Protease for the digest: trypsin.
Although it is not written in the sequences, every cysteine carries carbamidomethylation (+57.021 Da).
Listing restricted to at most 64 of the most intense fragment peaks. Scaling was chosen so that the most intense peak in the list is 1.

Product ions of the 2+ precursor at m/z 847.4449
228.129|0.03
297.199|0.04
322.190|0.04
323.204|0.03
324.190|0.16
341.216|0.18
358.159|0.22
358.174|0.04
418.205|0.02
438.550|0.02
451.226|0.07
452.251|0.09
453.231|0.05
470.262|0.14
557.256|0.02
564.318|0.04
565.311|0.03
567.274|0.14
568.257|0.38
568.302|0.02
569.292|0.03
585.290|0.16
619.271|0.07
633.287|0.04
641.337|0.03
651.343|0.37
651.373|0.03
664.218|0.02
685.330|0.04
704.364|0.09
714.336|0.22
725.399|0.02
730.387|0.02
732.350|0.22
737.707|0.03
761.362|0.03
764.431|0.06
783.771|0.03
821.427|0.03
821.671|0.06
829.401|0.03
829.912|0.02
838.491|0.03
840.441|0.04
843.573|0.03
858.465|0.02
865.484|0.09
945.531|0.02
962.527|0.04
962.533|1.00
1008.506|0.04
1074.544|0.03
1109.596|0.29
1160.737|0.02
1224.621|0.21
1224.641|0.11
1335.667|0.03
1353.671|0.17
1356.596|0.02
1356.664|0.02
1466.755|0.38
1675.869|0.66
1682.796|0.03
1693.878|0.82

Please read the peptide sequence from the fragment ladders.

Converting the precursor at m/z 847.4449 (2+) to neutral mass gives 1692.875 Da.

We read the y series from the C-terminus, starting from water plus a proton (19.018):
y2 322.190: +303.172 = a gap that could be F + R
y3 451.226: +129.036 = E
y4 564.318: +113.092 = L/I
y5 651.343: +87.025 = S
y6 764.431: +113.088 = L/I
y7 865.484: +101.053 = T
y8 962.533: +97.049 = P
y9 1109.596: +147.063 = F
y10 1224.621: +115.025 = D
y11 1353.671: +129.050 = E
y12 1466.755: +113.084 = L/I
MH+ minus the last y ion: 227.13 = a gap that could be A + R, or L/I + N, or Q + V

b-ion ladder, read starting at the N-terminus, from a single proton (1.007):
b? 341.216: +340.209 = a stretch of undetermined residues
b? 470.262: +129.046 = E
b? 585.290: +115.028 = D
b? 732.350: +147.060 = F
b? 829.401: +97.051 = P

What the steps support is <227.13>LEDFPTLSLE<303.172>; they leave the rest open. I and L are not distinguished.

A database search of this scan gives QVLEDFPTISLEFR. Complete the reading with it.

QV weighs 227.127, for the gap of 227.13.
FR weighs 303.170, for the gap of 303.172.
The whole peptide comes to 1692.872 Da, against 1692.875 measured.

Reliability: 99%
Explained peaks: 322.19 y2+, 451.23 y3+, 564.32 y4+, 651.34 y5+, 764.43 y6+, 865.48 y7+, 962.53 y8+, 1109.60 y9+, 1224.62 y10+, 1353.67 y11+, 1466.76 y12+, 341.22 b3+, 470.26 b4+, 585.29 b5+, 732.35 b6+, 829.40 b7+, 1335.67 y11-H2O+, 323.20 b3-H2O+, 324.19 b3-NH3+, 452.25 b4-H2O+, 453.23 b4-NH3+, 567.27 b5-H2O+, 568.26 b5-NH3+, 714.34 b6-H2O+, 704.36 a6+, 1693.88 p+, 358.16 int. LED